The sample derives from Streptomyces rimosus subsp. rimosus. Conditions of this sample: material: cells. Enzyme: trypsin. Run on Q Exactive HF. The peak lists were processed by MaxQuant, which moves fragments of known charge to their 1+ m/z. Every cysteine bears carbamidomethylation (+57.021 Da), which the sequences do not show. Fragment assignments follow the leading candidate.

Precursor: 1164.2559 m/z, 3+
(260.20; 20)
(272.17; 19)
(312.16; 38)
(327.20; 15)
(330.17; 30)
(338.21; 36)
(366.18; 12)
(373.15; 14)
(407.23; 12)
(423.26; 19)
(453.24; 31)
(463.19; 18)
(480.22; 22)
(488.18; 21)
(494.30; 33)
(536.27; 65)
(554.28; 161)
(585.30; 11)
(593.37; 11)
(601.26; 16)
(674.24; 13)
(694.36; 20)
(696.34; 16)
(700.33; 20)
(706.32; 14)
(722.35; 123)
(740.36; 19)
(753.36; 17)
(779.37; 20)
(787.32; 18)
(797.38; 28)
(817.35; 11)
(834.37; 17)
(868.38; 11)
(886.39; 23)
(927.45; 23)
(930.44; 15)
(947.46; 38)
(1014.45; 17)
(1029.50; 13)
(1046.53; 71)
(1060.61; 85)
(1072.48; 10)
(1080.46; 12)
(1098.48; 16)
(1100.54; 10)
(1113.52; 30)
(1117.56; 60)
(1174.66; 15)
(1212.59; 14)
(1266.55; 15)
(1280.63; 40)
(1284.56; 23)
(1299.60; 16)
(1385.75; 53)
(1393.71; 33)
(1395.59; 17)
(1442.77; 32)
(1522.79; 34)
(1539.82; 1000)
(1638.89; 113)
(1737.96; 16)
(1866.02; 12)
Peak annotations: [(260.20, "y2"), (423.26, "y3"), (494.30, "y4"), (593.37, "y5"), (1060.61, "y9"), (1174.66, "y10"), (1385.75, "y12"), (1442.77, "y13"), (1539.82, "y14"), (1638.89, "y15"), (1737.96, "y16"), (1866.02, "y17"), (338.21, "b3"), (453.24, "b4"), (554.28, "b5"), (740.36, "b6"), (797.38, "b7"), (1098.48, "b10"), (1284.56, "b11"), (1522.79, "y14-NH3"), (536.27, "b5-H2O"), (722.35, "b6-H2O"), (779.37, "b7-H2O"), (1080.46, "b10-H2O"), (1266.55, "b11-H2O"), (1395.59, "b12-H2O"), (312.16, "internal-LDT-H2O"), (327.20, "internal-VQV"), (330.17, "internal-LDT"), (366.18, "internal-PGPN"), (373.15, "internal-WGE"), (480.22, "internal-PGPNN"), (488.18, "internal-WGED")]
Putative IDs:
#1 [Gln->pyro-Glu]-QILDTWGEDGWELVQVVPGPNNPEQLVAYLK	very high
Modifications: cyclisation to pyroglutamate on the N-terminus
Molecular formula: C161H240N38O49
Monoisotopic mass: 3489.7456 Da
Precursor error: +0.1 ppm
Bond coverage: 19 of 30
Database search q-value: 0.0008
Protein: DUF4177 domain-containing protein (SRIMR7_17830, A0ABY3Z1M3)
Location: 18-48
Order not shown by the fragments: Q1-L3, E8-G10, E12-V14, P20-N21, P23-L26, L30-K31